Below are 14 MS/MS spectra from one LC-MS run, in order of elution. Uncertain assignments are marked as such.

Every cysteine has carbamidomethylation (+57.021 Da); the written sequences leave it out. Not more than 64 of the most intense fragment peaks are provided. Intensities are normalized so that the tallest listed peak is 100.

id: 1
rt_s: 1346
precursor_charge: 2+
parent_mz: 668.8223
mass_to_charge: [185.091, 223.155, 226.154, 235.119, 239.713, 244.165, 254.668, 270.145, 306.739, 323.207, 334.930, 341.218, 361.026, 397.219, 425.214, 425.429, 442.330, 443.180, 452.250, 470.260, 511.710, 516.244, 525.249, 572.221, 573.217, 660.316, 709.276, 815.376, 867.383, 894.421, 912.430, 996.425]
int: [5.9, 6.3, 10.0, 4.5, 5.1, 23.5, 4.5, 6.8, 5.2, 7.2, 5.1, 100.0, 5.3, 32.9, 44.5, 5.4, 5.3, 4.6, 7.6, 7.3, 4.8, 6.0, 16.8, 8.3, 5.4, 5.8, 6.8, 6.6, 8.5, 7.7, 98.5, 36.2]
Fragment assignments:
m/z 244.165: y(2)
m/z 341.218: y(3)
m/z 470.260: y(4)
m/z 815.376: y(7)
m/z 912.430: y(8)
m/z 525.249: y(9)^2
m/z 425.214: b(4)
m/z 867.383: b(8)
m/z 996.425: b(9)
m/z 226.154: y(2)-18
m/z 323.207: y(3)-18
m/z 452.250: y(4)-18
m/z 894.421: y(8)-18
m/z 516.244: y(9)-18^2
m/z 270.145: b(3)-18
m/z 397.219: a(4)
m/z 185.091: PS internal
m/z 235.119: HP internal
m/z 443.180: PSEE internal
m/z 572.221: PSEEE internal
Rank 1: SSLHPSEEEPPK
Confidence: 0.99
Modified residues: none
Formula: C57H89N15O22
Precursor error: -0.5 ppm
Explained intensity: 87%

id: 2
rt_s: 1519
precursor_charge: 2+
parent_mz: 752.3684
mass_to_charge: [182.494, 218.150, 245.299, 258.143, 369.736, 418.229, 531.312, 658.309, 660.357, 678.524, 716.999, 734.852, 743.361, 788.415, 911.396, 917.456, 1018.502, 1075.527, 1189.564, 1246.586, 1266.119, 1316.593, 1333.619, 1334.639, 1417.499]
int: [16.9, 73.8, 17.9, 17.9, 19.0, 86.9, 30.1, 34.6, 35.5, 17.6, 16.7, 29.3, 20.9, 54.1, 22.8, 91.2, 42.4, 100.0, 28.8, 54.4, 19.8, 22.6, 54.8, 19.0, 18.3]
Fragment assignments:
m/z 218.150: y(2)
m/z 418.229: y(4)
m/z 531.312: y(5)
m/z 660.357: y(6)
m/z 788.415: y(7)
m/z 917.456: y(8)
m/z 1018.502: y(9)
m/z 1075.527: y(10)
m/z 1189.564: y(11)
m/z 1246.586: y(12)
m/z 1333.619: y(13)
m/z 258.143: b(3)
m/z 1316.593: y(13)-17
m/z 658.309: y(13)-18^2
m/z 743.361: precursor-18^2
Rank 1: VASGNGTEQEIAEAK
Confidence: 0.99
Modified residues: none
Formula: C61H102N18O26
Precursor error: +0.7 ppm
Explained intensity: 79%

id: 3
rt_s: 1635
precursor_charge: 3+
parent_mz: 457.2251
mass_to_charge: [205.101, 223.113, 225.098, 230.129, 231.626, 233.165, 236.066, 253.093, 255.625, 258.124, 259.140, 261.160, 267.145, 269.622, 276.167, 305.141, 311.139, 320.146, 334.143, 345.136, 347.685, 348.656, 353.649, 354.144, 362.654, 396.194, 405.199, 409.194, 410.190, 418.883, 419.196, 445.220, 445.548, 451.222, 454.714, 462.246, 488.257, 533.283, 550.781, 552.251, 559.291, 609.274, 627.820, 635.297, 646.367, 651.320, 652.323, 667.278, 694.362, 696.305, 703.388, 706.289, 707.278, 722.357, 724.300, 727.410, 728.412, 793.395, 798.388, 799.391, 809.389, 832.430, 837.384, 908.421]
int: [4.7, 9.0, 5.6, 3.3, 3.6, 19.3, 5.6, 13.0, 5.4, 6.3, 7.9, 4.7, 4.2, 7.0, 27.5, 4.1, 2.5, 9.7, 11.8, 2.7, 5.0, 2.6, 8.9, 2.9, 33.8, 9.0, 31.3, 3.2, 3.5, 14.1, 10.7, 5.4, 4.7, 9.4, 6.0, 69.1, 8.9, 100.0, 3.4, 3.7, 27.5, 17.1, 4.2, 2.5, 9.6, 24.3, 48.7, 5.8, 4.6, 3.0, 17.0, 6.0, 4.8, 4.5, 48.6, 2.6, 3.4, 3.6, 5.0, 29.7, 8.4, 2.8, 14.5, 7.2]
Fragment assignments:
m/z 276.167: y(2)
m/z 462.246: y(3)
m/z 231.626: y(3)^2
m/z 533.283: y(4)
m/z 267.145: y(4)^2
m/z 646.367: y(5)
m/z 703.388: y(6)
m/z 832.430: y(7)
m/z 559.291: y(9)^2
m/z 627.820: y(10)^2
m/z 418.883: y(10)^3
m/z 253.093: b(2)
m/z 409.194: b(3)
m/z 205.101: b(3)^2
m/z 269.622: b(4)^2
m/z 667.278: b(5)
m/z 334.143: b(5)^2
m/z 724.300: b(6)
m/z 362.654: b(6)^2
m/z 837.384: b(7)
m/z 419.196: b(7)^2
m/z 908.421: b(8)
m/z 454.714: b(8)^2
m/z 259.140: y(2)-17
m/z 445.220: y(3)-17
m/z 223.113: y(3)-17^2
m/z 550.781: y(9)-17^2
m/z 706.289: b(6)-18
m/z 707.278: b(6)-17
m/z 353.649: b(6)-18^2
m/z 354.144: b(6)-17^2
m/z 410.190: b(7)-18^2
m/z 225.098: a(2)
m/z 696.305: a(6)
m/z 809.389: a(7)
m/z 451.222: precursor-18^3
m/z 230.129: AW-28 internal
m/z 258.124: AW internal
m/z 552.251: HREE internal
Rank 1: DHREEGLAWTR
Confidence: 0.99
Modified residues: none
Formula: C58H88N20O19
Precursor error: +0.0 ppm
Explained intensity: 67%

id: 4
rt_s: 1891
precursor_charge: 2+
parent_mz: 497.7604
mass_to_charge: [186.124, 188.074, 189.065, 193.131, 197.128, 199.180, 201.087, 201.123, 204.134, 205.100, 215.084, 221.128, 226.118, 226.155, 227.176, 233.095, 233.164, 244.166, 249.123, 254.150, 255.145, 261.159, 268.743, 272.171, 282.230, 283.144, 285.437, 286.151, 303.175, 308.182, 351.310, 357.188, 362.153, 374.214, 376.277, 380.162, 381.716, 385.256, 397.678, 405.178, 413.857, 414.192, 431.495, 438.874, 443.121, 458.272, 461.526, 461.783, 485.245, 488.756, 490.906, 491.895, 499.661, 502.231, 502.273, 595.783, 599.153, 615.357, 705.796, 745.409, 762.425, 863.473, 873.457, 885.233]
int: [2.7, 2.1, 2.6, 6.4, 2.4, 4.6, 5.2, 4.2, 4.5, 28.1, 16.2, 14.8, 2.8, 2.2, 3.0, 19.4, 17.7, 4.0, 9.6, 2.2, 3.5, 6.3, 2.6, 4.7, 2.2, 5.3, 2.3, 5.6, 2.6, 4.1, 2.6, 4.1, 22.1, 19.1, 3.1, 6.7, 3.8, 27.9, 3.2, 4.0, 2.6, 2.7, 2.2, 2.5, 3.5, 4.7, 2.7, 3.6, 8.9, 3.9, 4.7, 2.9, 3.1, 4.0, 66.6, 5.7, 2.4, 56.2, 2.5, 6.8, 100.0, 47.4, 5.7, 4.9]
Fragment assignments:
m/z 303.175: y(2)
m/z 374.214: y(3)
m/z 502.273: y(4)
m/z 615.357: y(5)
m/z 308.182: y(5)^2
m/z 762.425: y(6)
m/z 381.716: y(6)^2
m/z 863.473: y(7)
m/z 233.095: b(2)
m/z 380.162: b(3)
m/z 286.151: y(2)-17
m/z 357.188: y(3)-17
m/z 485.245: y(4)-17
m/z 215.084: b(2)-18
m/z 362.153: b(3)-18
m/z 205.100: a(2)
m/z 488.756: precursor-18^2
m/z 221.128: TF-28 internal
m/z 233.164: FI-28 internal
m/z 249.123: TF internal
m/z 261.159: FI internal
Rank 1: MTFIQAQR
Confidence: 0.99
Modified residues: none
Formula: C43H71N13O12S
Precursor error: -0.3 ppm
Explained intensity: 72%

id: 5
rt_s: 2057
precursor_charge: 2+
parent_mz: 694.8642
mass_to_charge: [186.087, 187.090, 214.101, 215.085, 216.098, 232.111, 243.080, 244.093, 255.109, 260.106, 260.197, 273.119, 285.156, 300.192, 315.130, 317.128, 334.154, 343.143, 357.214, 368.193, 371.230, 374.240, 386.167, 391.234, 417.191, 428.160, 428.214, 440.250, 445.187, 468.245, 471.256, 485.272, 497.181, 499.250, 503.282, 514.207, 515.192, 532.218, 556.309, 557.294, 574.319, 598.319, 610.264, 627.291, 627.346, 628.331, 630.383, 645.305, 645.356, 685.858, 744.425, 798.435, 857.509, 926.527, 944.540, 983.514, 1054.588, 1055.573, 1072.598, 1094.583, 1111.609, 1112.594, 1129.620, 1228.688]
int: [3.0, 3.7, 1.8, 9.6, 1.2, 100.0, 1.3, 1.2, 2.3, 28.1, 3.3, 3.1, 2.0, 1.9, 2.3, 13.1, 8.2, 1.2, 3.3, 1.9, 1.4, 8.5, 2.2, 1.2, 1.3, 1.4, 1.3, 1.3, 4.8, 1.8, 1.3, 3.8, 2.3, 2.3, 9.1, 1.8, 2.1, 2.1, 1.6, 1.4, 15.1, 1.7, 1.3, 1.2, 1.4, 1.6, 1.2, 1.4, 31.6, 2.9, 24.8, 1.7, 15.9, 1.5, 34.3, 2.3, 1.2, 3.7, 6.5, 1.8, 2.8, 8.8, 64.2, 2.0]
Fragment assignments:
m/z 260.197: y(2)
m/z 374.240: y(3)
m/z 503.282: y(4)
m/z 574.319: y(5)
m/z 645.356: y(6)
m/z 744.425: y(7)
m/z 857.509: y(8)
m/z 944.540: y(9)
m/z 1072.598: y(10)
m/z 1129.620: y(11)
m/z 1228.688: y(12)
m/z 260.106: b(2)
m/z 317.128: b(3)
m/z 445.187: b(4)
m/z 532.218: b(5)
m/z 645.305: b(6)
m/z 357.214: y(3)-17
m/z 485.272: y(4)-18
m/z 556.309: y(5)-18
m/z 557.294: y(5)-17
m/z 627.346: y(6)-18
m/z 628.331: y(6)-17
m/z 926.527: y(9)-18
m/z 1054.588: y(10)-18
m/z 1055.573: y(10)-17
m/z 1111.609: y(11)-18
m/z 1112.594: y(11)-17
m/z 428.160: b(4)-17
m/z 514.207: b(5)-18
m/z 515.192: b(5)-17
m/z 627.291: b(6)-18
m/z 232.111: a(2)
m/z 417.191: a(4)
m/z 685.858: precursor-18^2
m/z 186.087: GQ internal
m/z 216.098: QS internal
m/z 244.093: EN internal
m/z 255.109: GQS-18 internal
m/z 273.119: GQS internal
m/z 285.156: VGQ internal
m/z 300.192: SLV internal
m/z 315.130: AEN internal
m/z 371.230: SLVA internal
m/z 386.167: AAEN internal
m/z 428.214: AENL internal
Rank 1: CVGQSLVAAENLK
Confidence: 0.99
Modified residues: only the fixed ones
Formula: C58H101N17O20S
Precursor error: +0.6 ppm
Explained intensity: 90%

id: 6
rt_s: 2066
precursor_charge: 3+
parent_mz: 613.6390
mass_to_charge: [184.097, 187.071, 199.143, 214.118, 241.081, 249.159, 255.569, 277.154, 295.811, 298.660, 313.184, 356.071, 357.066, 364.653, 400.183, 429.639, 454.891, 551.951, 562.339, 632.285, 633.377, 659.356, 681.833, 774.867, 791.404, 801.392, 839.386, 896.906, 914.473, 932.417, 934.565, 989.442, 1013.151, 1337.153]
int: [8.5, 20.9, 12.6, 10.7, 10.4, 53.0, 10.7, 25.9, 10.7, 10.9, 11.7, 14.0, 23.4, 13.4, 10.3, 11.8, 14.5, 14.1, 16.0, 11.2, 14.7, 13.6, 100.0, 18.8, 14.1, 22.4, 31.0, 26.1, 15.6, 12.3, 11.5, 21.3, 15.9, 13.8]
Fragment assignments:
m/z 659.356: y(5)
m/z 791.404: y(14)^2
m/z 187.071: b(2)
m/z 774.867: b(15)-17^2
Rank 1: ADAGDSFKSSLTHTFVR
Confidence: 0.60

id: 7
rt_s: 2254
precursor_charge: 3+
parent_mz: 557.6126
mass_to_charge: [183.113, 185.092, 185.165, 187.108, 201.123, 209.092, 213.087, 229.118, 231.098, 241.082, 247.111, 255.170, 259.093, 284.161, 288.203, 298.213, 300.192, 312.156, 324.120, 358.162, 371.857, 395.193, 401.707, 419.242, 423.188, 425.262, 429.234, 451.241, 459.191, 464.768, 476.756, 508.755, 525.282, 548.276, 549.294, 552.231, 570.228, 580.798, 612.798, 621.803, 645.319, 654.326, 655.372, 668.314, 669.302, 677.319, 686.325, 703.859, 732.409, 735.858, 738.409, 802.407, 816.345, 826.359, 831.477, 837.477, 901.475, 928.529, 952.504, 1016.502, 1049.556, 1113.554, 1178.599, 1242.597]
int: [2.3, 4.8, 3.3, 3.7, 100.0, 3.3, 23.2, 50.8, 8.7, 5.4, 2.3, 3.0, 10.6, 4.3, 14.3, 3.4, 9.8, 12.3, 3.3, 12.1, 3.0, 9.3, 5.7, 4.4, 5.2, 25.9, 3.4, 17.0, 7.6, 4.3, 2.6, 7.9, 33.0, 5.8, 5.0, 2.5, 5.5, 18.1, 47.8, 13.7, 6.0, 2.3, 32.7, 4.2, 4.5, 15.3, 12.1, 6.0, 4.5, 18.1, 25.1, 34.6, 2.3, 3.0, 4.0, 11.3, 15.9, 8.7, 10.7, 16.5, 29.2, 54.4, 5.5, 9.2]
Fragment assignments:
m/z 288.203: y(2)
m/z 425.262: y(3)
m/z 655.372: y(5)
m/z 802.407: y(6)
m/z 401.707: y(6)^2
m/z 901.475: y(7)
m/z 451.241: y(7)^2
m/z 1016.502: y(8)
m/z 508.755: y(8)^2
m/z 1113.554: y(9)
m/z 1242.597: y(10)
m/z 621.803: y(10)^2
m/z 686.325: y(11)^2
m/z 735.858: y(12)^2
m/z 201.123: b(2)
m/z 300.192: b(3)
m/z 429.234: b(4)
m/z 738.409: y(6)-64
m/z 837.477: y(7)-64
m/z 419.242: y(7)-64^2
m/z 952.504: y(8)-64
m/z 476.756: y(8)-64^2
m/z 1049.556: y(9)-64
m/z 548.276: y(9)-18^2
m/z 1178.599: y(10)-64
m/z 612.798: y(10)-18^2
m/z 654.326: y(11)-64^2
m/z 677.319: y(11)-18^2
m/z 703.859: y(12)-64^2
m/z 183.113: b(2)-18
m/z 185.092: PD-28 internal
m/z 213.087: PD internal
m/z 229.118: VE internal
m/z 231.098: EE-28 internal
m/z 241.082: EE-18 internal
m/z 247.111: VM[Oxidation] internal
m/z 259.093: EE internal
m/z 312.156: PDV internal
m/z 358.162: VEE internal
m/z 459.191: PDVM[Oxidation] internal
Rank 1: SIVEEPDVM[Oxidation]VMHLR
Confidence: 0.98
Modified residues: oxidation on M9
Formula: C71H119N19O23S2
Precursor error: -0.5 ppm
Explained intensity: 83%

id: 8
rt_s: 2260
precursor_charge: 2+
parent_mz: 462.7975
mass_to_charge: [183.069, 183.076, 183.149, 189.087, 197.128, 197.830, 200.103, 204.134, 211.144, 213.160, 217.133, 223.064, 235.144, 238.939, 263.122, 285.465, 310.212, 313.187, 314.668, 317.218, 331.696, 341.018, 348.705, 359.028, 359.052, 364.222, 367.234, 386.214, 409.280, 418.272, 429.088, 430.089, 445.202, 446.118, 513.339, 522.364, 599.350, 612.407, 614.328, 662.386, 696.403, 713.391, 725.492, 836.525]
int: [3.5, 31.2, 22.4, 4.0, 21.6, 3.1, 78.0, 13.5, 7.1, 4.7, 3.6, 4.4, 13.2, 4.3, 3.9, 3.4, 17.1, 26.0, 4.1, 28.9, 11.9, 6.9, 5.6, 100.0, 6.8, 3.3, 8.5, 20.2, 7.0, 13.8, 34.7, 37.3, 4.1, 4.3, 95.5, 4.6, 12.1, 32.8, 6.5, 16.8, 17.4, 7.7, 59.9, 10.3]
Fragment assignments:
m/z 204.134: y(2)
m/z 317.218: y(3)
m/z 513.339: y(5)
m/z 612.407: y(6)
m/z 725.492: y(7)
m/z 200.103: b(2)
m/z 313.187: b(3)
m/z 836.525: y(8)-17
m/z 183.076: b(2)-17
m/z 197.128: VP internal
m/z 213.160: LV internal
m/z 310.212: LVP internal
m/z 367.234: PVLG internal
m/z 409.280: LVPV internal
Rank 1: AQLVPVLGK
Confidence: 0.99
Modified residues: none
Formula: C43H77N11O11
Precursor error: +0.0 ppm
Explained intensity: 53%

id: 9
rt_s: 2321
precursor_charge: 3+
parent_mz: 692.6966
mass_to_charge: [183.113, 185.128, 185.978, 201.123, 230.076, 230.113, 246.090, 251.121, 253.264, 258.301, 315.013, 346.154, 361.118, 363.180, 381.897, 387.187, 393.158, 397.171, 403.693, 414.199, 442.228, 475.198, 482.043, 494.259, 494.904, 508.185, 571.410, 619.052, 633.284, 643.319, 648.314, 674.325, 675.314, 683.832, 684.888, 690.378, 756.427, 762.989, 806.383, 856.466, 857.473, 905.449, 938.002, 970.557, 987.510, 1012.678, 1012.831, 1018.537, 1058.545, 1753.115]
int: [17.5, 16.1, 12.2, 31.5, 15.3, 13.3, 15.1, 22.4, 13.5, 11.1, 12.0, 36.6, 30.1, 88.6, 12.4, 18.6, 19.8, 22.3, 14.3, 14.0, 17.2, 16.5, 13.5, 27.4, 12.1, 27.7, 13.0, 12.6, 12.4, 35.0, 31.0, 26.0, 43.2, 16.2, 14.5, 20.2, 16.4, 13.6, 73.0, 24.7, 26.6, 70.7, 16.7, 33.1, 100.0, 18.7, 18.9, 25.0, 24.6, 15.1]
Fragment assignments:
m/z 690.378: y(7)
m/z 987.510: y(10)
m/z 494.259: y(10)^2
m/z 1058.545: y(11)
m/z 643.319: b(6)
m/z 806.383: b(7)
m/z 403.693: b(7)^2
m/z 905.449: b(8)
m/z 1018.537: b(9)
m/z 201.123: y(2)-17
Rank 1: HALSAYYVIAPAEASSNLAK
Confidence: 0.90
Modified residues: none
Formula: C94H146N24O29
Precursor error: -0.4 ppm
Explained intensity: 34%

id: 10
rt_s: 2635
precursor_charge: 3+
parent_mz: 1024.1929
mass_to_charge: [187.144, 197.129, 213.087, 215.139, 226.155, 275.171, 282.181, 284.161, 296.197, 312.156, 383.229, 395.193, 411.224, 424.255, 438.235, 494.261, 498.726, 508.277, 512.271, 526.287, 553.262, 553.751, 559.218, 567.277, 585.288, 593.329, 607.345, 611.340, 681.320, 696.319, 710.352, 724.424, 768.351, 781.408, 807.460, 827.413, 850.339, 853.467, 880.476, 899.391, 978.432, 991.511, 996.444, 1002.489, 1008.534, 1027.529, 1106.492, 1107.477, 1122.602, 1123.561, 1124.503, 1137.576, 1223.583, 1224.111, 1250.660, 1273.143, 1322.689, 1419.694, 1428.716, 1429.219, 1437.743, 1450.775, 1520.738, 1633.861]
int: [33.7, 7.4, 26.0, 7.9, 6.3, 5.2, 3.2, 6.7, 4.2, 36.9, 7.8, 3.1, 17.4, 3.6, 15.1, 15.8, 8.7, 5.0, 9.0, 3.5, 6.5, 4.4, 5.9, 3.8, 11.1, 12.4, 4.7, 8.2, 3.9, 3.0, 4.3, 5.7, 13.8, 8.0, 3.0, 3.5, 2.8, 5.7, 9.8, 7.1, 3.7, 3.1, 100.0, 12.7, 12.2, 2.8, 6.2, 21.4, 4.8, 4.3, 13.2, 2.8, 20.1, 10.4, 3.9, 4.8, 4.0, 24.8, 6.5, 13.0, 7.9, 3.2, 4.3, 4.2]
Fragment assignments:
m/z 275.171: y(3)
m/z 438.235: y(4)
m/z 553.262: y(5)
m/z 681.320: y(6)
m/z 768.351: y(7)
m/z 899.391: y(8)
m/z 996.444: y(9)
m/z 498.726: y(9)^2
m/z 1124.503: y(10)
m/z 1223.583: y(11)
m/z 1419.694: y(13)
m/z 710.352: y(13)^2
m/z 1520.738: y(14)
m/z 1002.489: y(18)^2
m/z 1123.561: y(20)^2
m/z 1273.143: y(23)^2
m/z 1322.689: y(24)^2
m/z 1428.716: y(26)^2
m/z 215.139: b(2)
m/z 526.287: b(5)
m/z 978.432: y(9)-18
m/z 1106.492: y(10)-18
m/z 1107.477: y(10)-17
m/z 553.751: y(10)-18^2
m/z 197.129: b(2)-18
m/z 508.277: b(5)-18
m/z 607.345: b(6)-18
m/z 807.460: b(8)-18
m/z 1633.861: b(15)-18
m/z 1250.660: b(23)-18^2
m/z 187.144: a(2)
m/z 213.087: PD internal
m/z 226.155: PK internal
m/z 296.197: PVV internal
m/z 312.156: PDV internal
m/z 411.224: PDVV internal
m/z 424.255: PVVQ internal
m/z 512.271: PDVVT internal
m/z 559.218: PMSQD internal
m/z 585.288: PKEET internal
m/z 611.340: PDVVTV internal
m/z 1429.219: y(26)^2 M+1
Rank 1: TLPDVVTVIEPKEETPVVQPMSQDYGAK
Confidence: 0.99
Modified residues: none
Formula: C136H220N32O46S
Precursor error: -0.4 ppm
Explained intensity: 79%

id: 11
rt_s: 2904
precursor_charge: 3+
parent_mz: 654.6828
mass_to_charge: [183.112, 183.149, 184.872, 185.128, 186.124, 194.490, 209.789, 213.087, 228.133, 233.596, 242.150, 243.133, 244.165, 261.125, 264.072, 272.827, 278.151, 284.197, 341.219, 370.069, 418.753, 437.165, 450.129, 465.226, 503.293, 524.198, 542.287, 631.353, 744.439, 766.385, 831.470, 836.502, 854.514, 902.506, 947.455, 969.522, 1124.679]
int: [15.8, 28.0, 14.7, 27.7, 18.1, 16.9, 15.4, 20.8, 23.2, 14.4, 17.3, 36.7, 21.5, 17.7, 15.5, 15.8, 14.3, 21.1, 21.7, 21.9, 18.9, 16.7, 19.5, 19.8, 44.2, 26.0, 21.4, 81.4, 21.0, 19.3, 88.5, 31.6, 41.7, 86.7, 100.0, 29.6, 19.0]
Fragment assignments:
m/z 503.293: y(4)
m/z 631.353: y(5)
m/z 744.439: y(6)
m/z 831.470: y(7)
m/z 902.506: y(8)
m/z 261.125: b(2)
m/z 947.455: b(8)
m/z 766.385: b(7)-18
m/z 185.128: LA internal
m/z 213.087: DP internal
m/z 228.133: NI internal
m/z 242.150: LQ internal
Rank 1: M[Oxidation]LLDPPTYLASLQTNIR
Confidence: 0.90
Modified residues: oxidation on M1
Formula: C87H144N22O27S
Precursor error: -1.3 ppm
Explained intensity: 51%

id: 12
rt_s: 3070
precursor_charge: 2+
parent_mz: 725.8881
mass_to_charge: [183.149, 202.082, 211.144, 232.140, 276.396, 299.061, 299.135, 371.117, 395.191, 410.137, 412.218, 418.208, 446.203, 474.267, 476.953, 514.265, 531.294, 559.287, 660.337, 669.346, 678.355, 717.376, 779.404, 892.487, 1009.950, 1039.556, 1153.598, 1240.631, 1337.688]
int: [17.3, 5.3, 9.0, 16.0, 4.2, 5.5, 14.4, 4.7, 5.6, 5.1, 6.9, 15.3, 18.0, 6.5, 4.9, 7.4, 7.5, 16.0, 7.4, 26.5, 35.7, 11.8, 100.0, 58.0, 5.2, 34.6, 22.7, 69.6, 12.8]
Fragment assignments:
m/z 232.140: y(2)
m/z 474.267: y(4)
m/z 678.355: y(6)
m/z 779.404: y(7)
m/z 892.487: y(8)
m/z 1039.556: y(9)
m/z 1153.598: y(10)
m/z 1240.631: y(11)
m/z 1337.688: y(12)
m/z 669.346: y(12)^2
m/z 211.144: b(2)
m/z 412.218: b(4)
m/z 559.287: b(5)
m/z 395.191: b(4)-17
m/z 183.149: a(2)
m/z 531.294: a(5)
m/z 717.376: precursor-17^2
m/z 202.082: SN internal
m/z 299.135: PSN internal
m/z 446.203: PSNF internal
m/z 660.337: PSNFIT internal
Rank 1: LPSNFITGFLEGR
Confidence: 0.99
Modified residues: none
Formula: C67H103N17O19
Precursor error: +0.0 ppm
Explained intensity: 91%

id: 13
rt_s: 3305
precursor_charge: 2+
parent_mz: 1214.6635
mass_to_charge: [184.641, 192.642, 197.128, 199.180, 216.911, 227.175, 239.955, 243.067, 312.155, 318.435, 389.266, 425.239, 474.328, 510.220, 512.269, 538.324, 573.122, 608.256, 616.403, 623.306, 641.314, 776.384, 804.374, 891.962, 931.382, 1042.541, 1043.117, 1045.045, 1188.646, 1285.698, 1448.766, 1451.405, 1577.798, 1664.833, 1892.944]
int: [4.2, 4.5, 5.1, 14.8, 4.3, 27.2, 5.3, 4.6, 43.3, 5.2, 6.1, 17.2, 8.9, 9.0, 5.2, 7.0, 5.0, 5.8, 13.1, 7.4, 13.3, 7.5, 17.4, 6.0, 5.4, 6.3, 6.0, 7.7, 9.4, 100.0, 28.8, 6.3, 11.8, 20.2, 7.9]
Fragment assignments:
m/z 474.328: y(4)
m/z 616.403: y(6)
m/z 1188.646: y(11)
m/z 1285.698: y(12)
m/z 1448.766: y(13)
m/z 1577.798: y(14)
m/z 1664.833: y(15)
m/z 1892.944: y(17)
m/z 1045.045: y(19)^2
m/z 227.175: b(2)
m/z 199.180: a(2)
m/z 197.128: PV internal
m/z 312.155: PVD internal
m/z 425.239: IPVD internal
m/z 512.269: PVDLS internal
m/z 641.314: PVDLSE internal
Rank 1: LLIPVDLSEYPSNEEIAATLLK
Confidence: 0.90
Modified residues: none
Formula: C111H182N24O36
Precursor error: -1.0 ppm
Explained intensity: 73%

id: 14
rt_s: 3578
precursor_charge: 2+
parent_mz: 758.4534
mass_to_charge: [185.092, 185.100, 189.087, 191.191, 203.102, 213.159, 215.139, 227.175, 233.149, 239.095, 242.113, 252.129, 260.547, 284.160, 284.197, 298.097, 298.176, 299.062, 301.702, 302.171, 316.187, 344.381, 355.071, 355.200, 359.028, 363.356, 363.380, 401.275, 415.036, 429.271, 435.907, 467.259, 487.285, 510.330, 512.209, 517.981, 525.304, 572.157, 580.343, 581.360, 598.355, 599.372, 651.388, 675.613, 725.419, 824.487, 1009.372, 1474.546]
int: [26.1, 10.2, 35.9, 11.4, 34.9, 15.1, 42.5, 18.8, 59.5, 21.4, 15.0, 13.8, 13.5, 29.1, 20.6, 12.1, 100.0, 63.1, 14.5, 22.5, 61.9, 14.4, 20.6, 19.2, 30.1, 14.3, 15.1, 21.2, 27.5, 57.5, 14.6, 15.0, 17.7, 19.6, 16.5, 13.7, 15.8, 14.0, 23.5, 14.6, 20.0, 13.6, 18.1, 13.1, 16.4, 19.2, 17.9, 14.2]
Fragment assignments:
m/z 233.149: y(2)
m/z 203.102: b(2)
m/z 316.187: b(3)
m/z 429.271: b(4)
m/z 599.372: b(6)
m/z 215.139: y(2)-18
m/z 302.171: y(3)-18
m/z 185.092: b(2)-18
m/z 298.176: b(3)-18
m/z 510.330: b(5)-18
m/z 581.360: b(6)-18
m/z 725.419: b(8)-18
m/z 824.487: b(9)-18
m/z 401.275: a(4)
m/z 189.087: ST internal
m/z 213.159: LV internal
m/z 227.175: LL internal
m/z 284.197: LVA internal
Rank 1: TTLLVAGSVIGLASTL
Confidence: 0.90
Modified residues: none
Formula: C68H122N16O22
Precursor error: +0.2 ppm
Explained intensity: 52%

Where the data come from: Source species: Thermochaetoides thermophila. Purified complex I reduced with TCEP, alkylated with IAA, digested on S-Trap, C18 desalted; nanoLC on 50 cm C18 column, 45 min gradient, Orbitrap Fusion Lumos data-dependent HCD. Experimental condition: material: purified mitochondrial complex I. For digestion, trypsin was used. Mass spectrometer Orbitrap Fusion Lumos, fragmentation HCD.